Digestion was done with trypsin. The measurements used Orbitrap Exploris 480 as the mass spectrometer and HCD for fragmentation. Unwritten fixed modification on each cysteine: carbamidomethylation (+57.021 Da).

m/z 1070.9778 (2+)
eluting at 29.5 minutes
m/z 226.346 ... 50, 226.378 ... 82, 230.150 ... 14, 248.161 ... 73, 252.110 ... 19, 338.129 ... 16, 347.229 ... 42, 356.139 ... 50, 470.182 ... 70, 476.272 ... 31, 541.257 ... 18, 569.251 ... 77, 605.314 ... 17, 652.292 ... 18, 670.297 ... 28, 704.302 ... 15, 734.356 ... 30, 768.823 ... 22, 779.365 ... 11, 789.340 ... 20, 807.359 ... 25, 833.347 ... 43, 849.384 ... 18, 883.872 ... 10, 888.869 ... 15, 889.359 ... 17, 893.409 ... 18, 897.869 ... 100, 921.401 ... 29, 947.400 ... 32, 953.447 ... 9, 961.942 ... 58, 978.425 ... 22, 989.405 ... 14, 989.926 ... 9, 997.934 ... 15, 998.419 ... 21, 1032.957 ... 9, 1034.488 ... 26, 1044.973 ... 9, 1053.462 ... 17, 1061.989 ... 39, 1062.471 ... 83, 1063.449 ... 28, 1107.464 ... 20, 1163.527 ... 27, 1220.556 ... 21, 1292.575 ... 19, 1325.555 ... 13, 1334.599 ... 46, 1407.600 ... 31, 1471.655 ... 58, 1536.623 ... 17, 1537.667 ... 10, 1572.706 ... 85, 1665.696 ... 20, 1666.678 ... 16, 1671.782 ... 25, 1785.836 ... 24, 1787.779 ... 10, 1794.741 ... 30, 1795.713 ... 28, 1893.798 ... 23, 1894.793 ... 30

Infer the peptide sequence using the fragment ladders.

Converting the precursor at m/z 1070.9778 (2+) to neutral mass gives 2139.941 Da.

y series, read from the C-terminus, starting from water plus a proton (19.018):
y2 248.161: +229.143 = a gap, perhaps K + T
y3 347.229: +99.068 = V
y4 476.272: +129.043 = E
y5 605.314: +129.042 = E
y6 734.356: +129.042 = E
y7 849.384: +115.028 = D
y8 978.425: +129.041 = E
y9 1107.464: +129.039 = E
y10 1220.556: +113.092 = L/I
y11 1334.599: +114.043 = N
y12 1471.655: +137.056 = H
y13 1572.706: +101.051 = T
y14 1671.782: +99.076 = V
MH+ minus the last y ion: 469.17 = an unread stretch

Stepping through the b ions from the N-terminus, beginning from a proton (1.007):
b? 356.139: +355.132 = an unread stretch
b? 470.182: +114.043 = N
b? 569.251: +99.069 = V
b? 670.297: +101.046 = T
b? 807.359: +137.062 = H
b? 921.401: +114.042 = N
b? 1034.488: +113.087 = L/I
b? 1163.527: +129.039 = E
b? 1292.575: +129.048 = E
b? 1407.600: +115.025 = D
b? 1665.696: +258.096 = a gap consistent with E + E
b? 1794.741: +129.045 = E
b? 1893.798: +99.057 = V
From: last b ion; to: whole peptide (MH+ - H2O); difference: 229.14 = a gap, perhaps K + T

That gives {355.132}NVTHNLEEDEEEV{229.143}; these steps do not settle the rest. Each L may be isoleucine.

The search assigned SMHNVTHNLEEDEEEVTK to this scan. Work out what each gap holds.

The gap of 355.132 is SMH, calculated 355.131.
The gap of 229.143 is TK, calculated 229.143.
The whole peptide comes to 2139.938 Da, against 2139.941 measured.

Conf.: very high, 99%
Peak assignments: 230.150 = y2-H2O, 248.161 = y2, 252.110 = internal-HN, 338.129 = b3-H2O, 347.229 = y3, 356.139 = b3, 470.182 = b4, 476.272 = y4, 541.257 = a5, 569.251 = b5, 605.314 = y5, 652.292 = b6-H2O, 670.297 = b6, 704.302 = b12^2, 734.356 = y6, 768.823 = b13^2, 779.365 = a7, 789.340 = b7-H2O, 807.359 = b7, 833.347 = b14^2, 849.384 = y7, 888.869 = b15-H2O^2, 889.359 = b15-NH3^2, 893.409 = y15^2, 897.869 = b15^2, 921.401 = b8, 947.400 = b16^2, 961.942 = y16^2, 978.425 = y8, 989.405 = b17-NH3^2, 997.934 = b17^2, 1034.488 = b9, 1062.471 = precursor-NH3^2, 1107.464 = y9, 1163.527 = b10, 1220.556 = y10, 1292.575 = b11, 1334.599 = y11, 1407.600 = b12, 1471.655 = y12, 1572.706 = y13, 1665.696 = b14, 1671.782 = y14, 1794.741 = b15, 1893.798 = b16, 1894.793 = b16+i